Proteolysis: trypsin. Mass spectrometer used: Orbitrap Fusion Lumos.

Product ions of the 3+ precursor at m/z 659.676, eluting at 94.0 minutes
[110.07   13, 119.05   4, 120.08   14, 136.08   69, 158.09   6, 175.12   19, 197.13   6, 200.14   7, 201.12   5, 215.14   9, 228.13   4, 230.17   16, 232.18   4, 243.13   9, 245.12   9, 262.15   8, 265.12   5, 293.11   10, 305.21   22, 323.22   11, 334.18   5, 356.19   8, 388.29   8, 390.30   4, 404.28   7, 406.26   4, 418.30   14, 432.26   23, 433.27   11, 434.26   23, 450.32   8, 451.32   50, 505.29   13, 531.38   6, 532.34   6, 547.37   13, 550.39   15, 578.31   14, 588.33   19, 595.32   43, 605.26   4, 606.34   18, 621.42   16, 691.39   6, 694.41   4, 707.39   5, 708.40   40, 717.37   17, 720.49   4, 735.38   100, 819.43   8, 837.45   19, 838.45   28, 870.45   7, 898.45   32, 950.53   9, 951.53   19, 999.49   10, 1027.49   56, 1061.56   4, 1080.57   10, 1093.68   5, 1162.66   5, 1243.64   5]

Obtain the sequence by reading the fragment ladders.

At charge 3+, a precursor m/z of 659.676 gives a neutral mass of 1976.006 Da.

The y-ion series, read from the C-terminus, with a start of 19.018 (water plus a proton):
y1 175.12: +156.10 = R
y2 262.15: +87.03 = S
y4 432.26: +170.11 = a gap (could be A + V, or G + L/I, in either order)
y5 595.32: +163.06 = Y
y6 708.40: +113.08 = L/I
y7 837.45: +129.05 = E
y8 950.53: +113.08 = L/I
From the final y ion to the full peptide (MH+): 1026.48 = a gap that this step does not resolve

In the b series, reading runs from the N-terminus and begins at a proton (1.007):
b1 434.26: +433.25 = E with the terminal +304.21
b2 505.29: +71.03 = A
b3 606.34: +101.05 = T
b4 735.38: +129.04 = E
b5 898.45: +163.07 = Y
b6 1027.49: +129.04 = E

Combined: [TMTpro]-EATEYELELY[170.11 Da]SR. These steps give only the mass of each gap. Any L could be I.

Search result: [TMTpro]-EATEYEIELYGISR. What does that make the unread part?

GI weighs 170.106, for the gap of 170.11.
Calculated mass 1976.006 Da; observed 1976.006 Da.

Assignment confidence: confident
Assignments:
  735.38 b4
  136.08 imm(Y)
  1027.49 b6
  595.32 y5
  708.40 y6
  898.45 b5
  434.26 b1
  432.26 y4
  305.21 whole tag
  588.33 b3-H2O
  175.12 y1
  837.45 y7
  606.34 b3
  717.37 b4-H2O
  505.29 b2
  293.11 internal EY
  999.49 a6
  243.13 internal EI
  215.14 internal EI-CO
  950.53 y8
  245.12 y2-NH3
  262.15 y2
  819.43 y7-H2O
  870.45 a5
  158.09 y1-NH3
  265.12 internal EY-CO
  707.39 a4
  201.12 internal IS
  334.18 internal LYG
  1061.56 y9-H2O
  406.26 a1